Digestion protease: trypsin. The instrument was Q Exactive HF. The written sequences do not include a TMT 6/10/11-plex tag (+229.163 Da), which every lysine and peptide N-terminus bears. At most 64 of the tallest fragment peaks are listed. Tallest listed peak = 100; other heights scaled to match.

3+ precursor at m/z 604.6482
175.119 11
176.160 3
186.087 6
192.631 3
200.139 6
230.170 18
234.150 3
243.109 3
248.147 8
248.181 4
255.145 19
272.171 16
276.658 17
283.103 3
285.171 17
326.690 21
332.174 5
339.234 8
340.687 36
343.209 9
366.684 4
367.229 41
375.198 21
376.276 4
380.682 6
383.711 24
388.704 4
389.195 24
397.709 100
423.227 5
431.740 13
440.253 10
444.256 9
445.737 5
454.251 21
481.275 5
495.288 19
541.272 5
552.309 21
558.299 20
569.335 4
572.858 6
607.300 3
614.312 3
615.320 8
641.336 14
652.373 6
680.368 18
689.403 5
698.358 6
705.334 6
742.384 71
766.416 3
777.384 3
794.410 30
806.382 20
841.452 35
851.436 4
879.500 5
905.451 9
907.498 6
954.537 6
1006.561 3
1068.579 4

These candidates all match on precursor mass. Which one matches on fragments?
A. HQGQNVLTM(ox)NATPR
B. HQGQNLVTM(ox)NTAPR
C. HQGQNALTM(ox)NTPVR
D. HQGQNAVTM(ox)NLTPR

B fits best.

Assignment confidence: firm
Annotation: 175.119 y1 | 272.171 y2 | 343.209 y3 | 444.256 y4 | 558.299 y5 | 705.334 y6 | 806.382 y7 | 905.451 y8 | 367.229 b1 | 495.288 b2 | 248.147 b2^2 | 552.309 b3 | 276.658 b3^2 | 680.368 b4 | 340.687 b4^2 | 794.410 b5 | 397.709 b5^2 | 907.498 b6 | 454.251 b6^2 | 1006.561 b7 | 255.145 y2-17 | 541.272 y5-17 | 641.336 y6-64 | 742.384 y7-64 | 841.452 y8-64 | 954.537 y9-64 | 1068.579 y10-64 | 332.174 b4-17^2 | 777.384 b5-17 | 388.704 b5-18^2 | 389.195 b5-17^2 | 445.737 b6-17^2 | 339.234 a1 | 652.373 a4 | 766.416 a5 | 879.500 a6 | 186.087 internal QG | 243.109 internal QN | 230.170 whole tag